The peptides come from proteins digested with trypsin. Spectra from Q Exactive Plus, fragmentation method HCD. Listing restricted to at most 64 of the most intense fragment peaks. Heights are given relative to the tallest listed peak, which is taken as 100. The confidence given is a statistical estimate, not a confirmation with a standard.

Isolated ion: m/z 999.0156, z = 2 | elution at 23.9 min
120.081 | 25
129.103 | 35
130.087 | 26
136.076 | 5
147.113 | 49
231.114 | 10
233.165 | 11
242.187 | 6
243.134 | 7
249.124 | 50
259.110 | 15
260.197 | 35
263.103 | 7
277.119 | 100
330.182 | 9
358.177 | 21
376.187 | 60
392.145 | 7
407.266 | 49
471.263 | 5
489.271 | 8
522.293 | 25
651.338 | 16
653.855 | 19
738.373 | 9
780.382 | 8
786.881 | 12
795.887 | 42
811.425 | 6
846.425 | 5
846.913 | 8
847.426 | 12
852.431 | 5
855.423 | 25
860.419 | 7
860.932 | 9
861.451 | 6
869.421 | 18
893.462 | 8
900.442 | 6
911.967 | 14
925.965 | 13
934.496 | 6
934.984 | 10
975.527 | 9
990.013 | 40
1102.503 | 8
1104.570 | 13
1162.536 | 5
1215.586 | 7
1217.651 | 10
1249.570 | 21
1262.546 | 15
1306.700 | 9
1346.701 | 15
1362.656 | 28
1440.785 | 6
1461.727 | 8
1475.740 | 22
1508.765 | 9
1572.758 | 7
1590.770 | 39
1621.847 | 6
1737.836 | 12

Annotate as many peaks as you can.
277.12 = b2; 376.19 = b3; 249.12 = a2; 407.27 = y3; 147.11 = y1; 795.89 = b13^2+; 990.01 = prec-H2O^2+; 1590.77 = b13; 129.10 = y1-H2O; 260.20 = y2; 130.09 = y1-NH3; 120.08 = immonium F; 522.29 = y4; 1475.74 = b12; 358.18 = b3-H2O; 653.86 = y10^2+; 869.42 = b14^2+; 651.34 = y5; 1346.70 = b11; 259.11 = b2-H2O; 1104.57 = b9; 925.97 = b15^2+; 1737.84 = b14; 786.88 = b13-H2O^2+; 847.43 = b7; 1217.65 = b10; 975.53 = b8; 1306.70 = y10; 738.37 = b12^2+; 1508.77 = y12; 893.46 = y7; 780.38 = y6; 489.27 = b4; 263.10 = int. DF; 860.42 = b14-H2O^2+; 1572.76 = b13-H2O; 243.13 = int. EL; 392.15 = int. EDF; 934.50 = y15^2+; 242.19 = y2-H2O; 1621.85 = y13; 811.43 = y13^2+; 471.26 = b4-H2O

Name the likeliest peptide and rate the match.
EFVISDRKELEEDFIK, 99%

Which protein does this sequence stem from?
Coactosin-like protein (COTL1, Q14019), residues 111 to 126.

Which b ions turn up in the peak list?
b2, b3, b4, b7, b8, b9, b10, b11, b12, b13, b14 and b15.

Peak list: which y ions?
y1, y2, y3, y4, y5, y6, y7, y10, y12, y13 and y15.

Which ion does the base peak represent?
The m/z 277.119 peak is b2, meaning the first 2 residues (EF), charge 1+.